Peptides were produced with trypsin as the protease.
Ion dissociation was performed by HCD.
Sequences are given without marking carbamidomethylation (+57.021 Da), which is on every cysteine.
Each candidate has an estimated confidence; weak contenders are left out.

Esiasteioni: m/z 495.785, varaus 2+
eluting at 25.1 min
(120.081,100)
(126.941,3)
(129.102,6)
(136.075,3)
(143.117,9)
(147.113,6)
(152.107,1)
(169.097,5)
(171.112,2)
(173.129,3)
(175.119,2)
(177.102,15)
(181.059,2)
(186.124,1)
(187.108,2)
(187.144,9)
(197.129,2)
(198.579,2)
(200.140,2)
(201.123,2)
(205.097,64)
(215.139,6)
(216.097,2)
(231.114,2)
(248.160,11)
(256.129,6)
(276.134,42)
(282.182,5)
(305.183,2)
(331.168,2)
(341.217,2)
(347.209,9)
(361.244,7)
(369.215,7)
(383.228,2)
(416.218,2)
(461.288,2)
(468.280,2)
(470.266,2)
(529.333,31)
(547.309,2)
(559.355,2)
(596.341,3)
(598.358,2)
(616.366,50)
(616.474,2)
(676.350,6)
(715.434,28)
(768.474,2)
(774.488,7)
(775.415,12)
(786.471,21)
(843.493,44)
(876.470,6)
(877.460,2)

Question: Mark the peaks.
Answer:
147.113	y1 +K
248.160	y2 +T
361.244	y3 +I
529.333	y5 +PA
616.366	y6 +S
715.434	y7 +V
786.471	y8 +A
843.493	y9 +G
205.097	b2 +FG
276.134	b3 +A
129.102	y1-H2O
598.358	y6-H2O
177.102	a2
143.117	int. AV-CO
169.097	int. PA
171.112	int. AV
187.108	int. VS
187.144	int. IT-CO
197.129	int. IT-H2O
215.139	int. IT
256.129	int. SPA
282.182	int. PAI
369.215	int. SPAI
383.228	int. PAIT
120.081	F immonium

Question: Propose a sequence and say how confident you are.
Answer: FGAVSPAITK
Posterior probability: 99%
Could also be: none

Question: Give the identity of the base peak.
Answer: At m/z 120.081: F immonium, corresponding to the immonium ion of phenylalanine.

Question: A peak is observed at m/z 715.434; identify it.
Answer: The peak at m/z 715.434 comes from y7, that is, the last 7 residues (VSPAITK), charge 1+.

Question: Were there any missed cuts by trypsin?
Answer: No.

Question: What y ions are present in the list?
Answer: y1, y2, y3, y5, y6, y7, y8 and y9.